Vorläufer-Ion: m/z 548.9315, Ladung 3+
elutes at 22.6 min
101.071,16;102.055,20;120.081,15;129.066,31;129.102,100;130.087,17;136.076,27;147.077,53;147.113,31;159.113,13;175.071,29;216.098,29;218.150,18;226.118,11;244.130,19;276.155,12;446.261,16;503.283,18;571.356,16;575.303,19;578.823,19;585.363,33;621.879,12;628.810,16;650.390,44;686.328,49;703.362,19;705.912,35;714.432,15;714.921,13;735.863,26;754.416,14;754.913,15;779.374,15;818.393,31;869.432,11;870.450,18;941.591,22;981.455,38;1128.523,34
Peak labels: 147.113 (y1); 218.150 (y2); 446.261 (y4); 575.303 (y5); 703.362 (y6); 818.393 (y7); 981.455 (y8); 1128.523 (y9); 628.810 (y10^2); 686.328 (y11^2); 735.863 (y12^2); 779.374 (y13^2); 175.071 (b2); 129.102 (y1-H2O); 130.087 (y1-NH3); 147.077 (a2); 244.130 (internal DK); 101.071 (imm. Q); 102.055 (imm. E); 120.081 (imm. F); 136.076 (imm. Y)
Candidate: SSVDKFYDQEDLAK
Posterior probability: 0.99
Modifications: none
Theoretical neutral mass: 1643.7679 Da
Precursor mass error: +2.9 ppm
Intensity explained: 61%
Bonds covered: 12 of 13
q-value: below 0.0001
Source protein: Aspartate--tRNA ligase (aspS, F0RAR2)
Residues: 362-375
Taxon: Cellulophaga lytica
Order taken from the database: D11-L12

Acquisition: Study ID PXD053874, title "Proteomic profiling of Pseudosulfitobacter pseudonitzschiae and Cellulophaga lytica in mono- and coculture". Species in the dataset: Cellulophaga lytica and Pseudosulfitobacter pseudonitzschiae. Recorded for this sample: material: cells from agar colonies; medium: RMAR agar (1.2% agar). Digestion: trypsin. The instrument was Orbitrap Exploris 480, and the fragmentation method was HCD.